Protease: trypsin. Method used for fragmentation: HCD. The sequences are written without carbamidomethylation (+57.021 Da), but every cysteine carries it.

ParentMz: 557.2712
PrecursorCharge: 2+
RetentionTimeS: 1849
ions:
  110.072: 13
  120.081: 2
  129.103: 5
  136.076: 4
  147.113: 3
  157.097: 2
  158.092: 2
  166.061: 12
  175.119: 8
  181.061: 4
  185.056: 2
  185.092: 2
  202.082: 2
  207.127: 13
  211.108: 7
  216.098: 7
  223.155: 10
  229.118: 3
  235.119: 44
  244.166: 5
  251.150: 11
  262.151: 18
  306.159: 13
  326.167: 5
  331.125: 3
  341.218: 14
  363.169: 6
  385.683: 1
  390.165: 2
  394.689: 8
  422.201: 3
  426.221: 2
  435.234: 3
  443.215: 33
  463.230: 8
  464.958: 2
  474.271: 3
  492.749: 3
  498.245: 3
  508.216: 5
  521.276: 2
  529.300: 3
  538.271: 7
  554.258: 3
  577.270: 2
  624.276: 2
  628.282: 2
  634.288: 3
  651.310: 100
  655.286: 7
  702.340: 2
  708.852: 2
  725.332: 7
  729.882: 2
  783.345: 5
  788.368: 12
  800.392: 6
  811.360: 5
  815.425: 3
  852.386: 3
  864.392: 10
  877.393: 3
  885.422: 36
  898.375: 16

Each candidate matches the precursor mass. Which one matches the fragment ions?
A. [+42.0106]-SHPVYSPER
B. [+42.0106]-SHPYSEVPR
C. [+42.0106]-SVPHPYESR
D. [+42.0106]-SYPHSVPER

Answer C: [+42.0106]-SVPHPYESR.

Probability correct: 0.99
What each peak is:
110.072,imm H
136.076,imm Y
158.092,y1-NH3
175.119,y1
211.108,b2-H2O
229.118,b2
235.119,internal-PH
262.151,y2
326.167,b3
385.683,y6-H2O^2+
390.165,internal-PYE
394.689,y6^2+
435.234,a4
443.215,y7^2+
463.230,b4
492.749,y8^2+
554.258,y4
624.276,internal-PHPYE
634.288,y5-NH3
651.310,y5
788.368,y6
852.386,b7
885.422,y7